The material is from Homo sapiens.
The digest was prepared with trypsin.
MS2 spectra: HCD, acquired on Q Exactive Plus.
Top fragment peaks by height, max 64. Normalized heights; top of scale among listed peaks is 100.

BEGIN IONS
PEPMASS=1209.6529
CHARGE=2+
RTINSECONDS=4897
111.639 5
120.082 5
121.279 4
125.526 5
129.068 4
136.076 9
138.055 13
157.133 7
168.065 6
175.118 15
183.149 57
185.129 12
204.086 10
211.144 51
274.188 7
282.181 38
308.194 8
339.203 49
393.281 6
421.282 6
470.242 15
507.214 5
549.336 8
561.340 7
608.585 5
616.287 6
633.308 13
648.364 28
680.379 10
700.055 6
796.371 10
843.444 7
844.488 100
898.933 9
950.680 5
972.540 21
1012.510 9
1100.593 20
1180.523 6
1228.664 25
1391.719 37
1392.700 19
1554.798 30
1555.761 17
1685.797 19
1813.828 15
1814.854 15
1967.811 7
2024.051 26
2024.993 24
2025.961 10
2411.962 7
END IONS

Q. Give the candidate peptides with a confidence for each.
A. AIPLPIQMYYQQQPVSTSVVR
Conf.: 99%

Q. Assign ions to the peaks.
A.
mz,ion
844.488,y8
183.149,internal IP-CO
211.144,internal IP
339.203,internal PIQ
282.181,b3
1391.719,y12
1554.798,y13
648.364,y6
2024.051,y17
1228.664,y11
972.540,y9
1100.593,y10
175.118,y1
470.242,internal PIQM
633.308,internal PIQMY
185.129,b2
680.379,internal PLPIQM
796.371,internal PIQMYY
898.933,y15-NH3^2+
1012.510,y17^2+
136.076,immonium Y
549.336,internal PLPIQ
308.194,internal PLP
157.133,a2
561.340,y5
274.188,y2
421.282,internal IPLP

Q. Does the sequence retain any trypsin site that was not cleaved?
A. None present.

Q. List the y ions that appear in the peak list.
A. y1, y2, y5, y6, y8, y9, y10, y11, y12, y13 and y17.

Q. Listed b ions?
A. b2 and b3.